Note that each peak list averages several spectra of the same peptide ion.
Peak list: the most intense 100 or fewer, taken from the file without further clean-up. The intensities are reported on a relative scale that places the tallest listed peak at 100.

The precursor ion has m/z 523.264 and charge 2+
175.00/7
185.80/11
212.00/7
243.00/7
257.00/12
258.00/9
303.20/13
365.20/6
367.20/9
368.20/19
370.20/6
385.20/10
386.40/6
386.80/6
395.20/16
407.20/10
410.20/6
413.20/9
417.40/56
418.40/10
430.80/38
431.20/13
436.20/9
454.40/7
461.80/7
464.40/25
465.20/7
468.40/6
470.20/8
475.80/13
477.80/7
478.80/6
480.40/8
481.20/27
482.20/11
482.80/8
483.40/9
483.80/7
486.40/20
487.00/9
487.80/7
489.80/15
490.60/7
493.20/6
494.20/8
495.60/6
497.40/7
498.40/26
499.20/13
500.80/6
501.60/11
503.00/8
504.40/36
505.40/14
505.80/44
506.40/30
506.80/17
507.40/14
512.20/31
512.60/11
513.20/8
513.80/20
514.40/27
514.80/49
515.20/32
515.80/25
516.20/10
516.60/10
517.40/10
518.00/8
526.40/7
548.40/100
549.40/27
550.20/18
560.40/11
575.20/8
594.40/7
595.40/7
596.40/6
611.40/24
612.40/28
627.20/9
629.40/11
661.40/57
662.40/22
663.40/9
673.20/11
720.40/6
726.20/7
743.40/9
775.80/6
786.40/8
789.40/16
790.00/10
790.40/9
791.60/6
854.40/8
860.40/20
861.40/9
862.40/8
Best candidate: ANAQIMNQR
Assignment confidence: high
Other candidates: none
Elemental formula: C41H72N16O14S
Monoisotopic mass: 1044.5135 Da
Cleavages seen: 6 of 8
Ion assignments: 303.20 -> y2, 367.20 -> b4-H2O, 368.20 -> b4-NH3, 385.20 -> b4, 417.40 -> y3, 418.40 -> y3 13C, 430.80 -> y7++, 480.40 -> b5-H2O, 498.40 -> b5, 514.40 -> prec-H2O++, 515.20 -> prec-NH3++, 548.40 -> y4, 549.40 -> y4 13C, 611.40 -> b6-H2O, 612.40 -> b6-NH3, 629.40 -> b6, 661.40 -> y5, 662.40 -> y5 13C, 743.40 -> b7, 789.40 -> y6, 854.40 -> b8-NH3, 860.40 -> y7, 861.40 -> y7 13C

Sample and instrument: Sample source (organism): Danio rerio. Fragment ions were generated by CID. The fragment scans are low resolution (about ±0.5 m/z).